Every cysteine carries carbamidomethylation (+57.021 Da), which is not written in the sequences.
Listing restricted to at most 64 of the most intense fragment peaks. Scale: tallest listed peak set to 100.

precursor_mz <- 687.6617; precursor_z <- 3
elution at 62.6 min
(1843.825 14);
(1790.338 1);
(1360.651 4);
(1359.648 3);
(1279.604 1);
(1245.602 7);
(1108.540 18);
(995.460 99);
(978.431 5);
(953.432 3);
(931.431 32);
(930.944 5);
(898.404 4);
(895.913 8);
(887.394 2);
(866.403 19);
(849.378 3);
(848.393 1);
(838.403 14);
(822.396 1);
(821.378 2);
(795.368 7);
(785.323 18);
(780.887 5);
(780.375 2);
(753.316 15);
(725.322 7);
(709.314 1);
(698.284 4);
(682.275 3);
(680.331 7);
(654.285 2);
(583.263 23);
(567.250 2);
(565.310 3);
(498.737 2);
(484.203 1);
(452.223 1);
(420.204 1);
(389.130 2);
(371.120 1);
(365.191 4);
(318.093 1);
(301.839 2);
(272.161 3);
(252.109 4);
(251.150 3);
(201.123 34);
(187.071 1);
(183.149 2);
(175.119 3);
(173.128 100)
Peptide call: SLADDSINHLPISDYMNR - almost certain, 99%
Elemental formula: C87H137N25O31S; Theoretical neutral mass: 2059.9633 Da; Precursor error: -0.0 ppm; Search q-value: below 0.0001; Organism: Sordaria macrospora; Residues whose order the peaks leave open: S1-L2, S6-I7, M16-N17
Annotation: a2 at 173.128; y1 at 175.119; int AD at 187.071; b2 at 201.123; int HL at 251.150; int NH at 252.109; b3 at 272.161; int DDS at 318.093; int INH at 365.191; int ADDS at 389.130; y3 at 420.204; int SINH at 452.223; b5-H2O at 484.203; y4 at 583.263; y11 2+ at 680.331; y5 at 698.284; y13 2+ at 780.375; y6 at 785.323; b15 2+ at 821.378; y7 at 898.404; y16 2+ at 930.944; b9 at 953.432; y8-NH3 at 978.431; y8 at 995.460; y9 at 1108.540; y10 at 1245.602; y11 at 1359.648; y11 13C at 1360.651; y16-NH3 at 1843.825

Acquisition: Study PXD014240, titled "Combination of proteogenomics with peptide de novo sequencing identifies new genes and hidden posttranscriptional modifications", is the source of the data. Sample organism: Sordaria macrospora. Experimental condition: strain: R19027 (wild type); genotype: wild type; genome: PRJNA391581; material: mycelium; time: 7 days; medium: BMM liquid medium; method: trypsin digestion, pH 8. Cleavage enzyme: trypsin.